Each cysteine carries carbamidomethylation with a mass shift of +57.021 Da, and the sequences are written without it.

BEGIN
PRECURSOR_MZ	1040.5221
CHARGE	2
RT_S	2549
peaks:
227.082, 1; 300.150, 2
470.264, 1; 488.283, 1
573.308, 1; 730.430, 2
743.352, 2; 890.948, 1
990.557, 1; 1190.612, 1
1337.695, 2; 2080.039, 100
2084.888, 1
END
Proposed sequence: DALAKEDFTGAMTQLAELR (prob. 60%) / something unlisted (prob. 40%)
Peak identities: b3 at 300.15, y4-18 at 470.26, y4 at 488.28, b7 at 743.35, y16^2 at 890.95, y11 at 1190.61, y12 at 1337.70, precursor at 2080.04

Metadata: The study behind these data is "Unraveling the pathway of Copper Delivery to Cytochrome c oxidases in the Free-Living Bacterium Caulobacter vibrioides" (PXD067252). The sample analysed here came from Caulobacter vibrioides NA1000. Sample details: strain: NA1000; material: whole cells. Digestion: trypsin. Analysis was carried out on timsTOF Pro.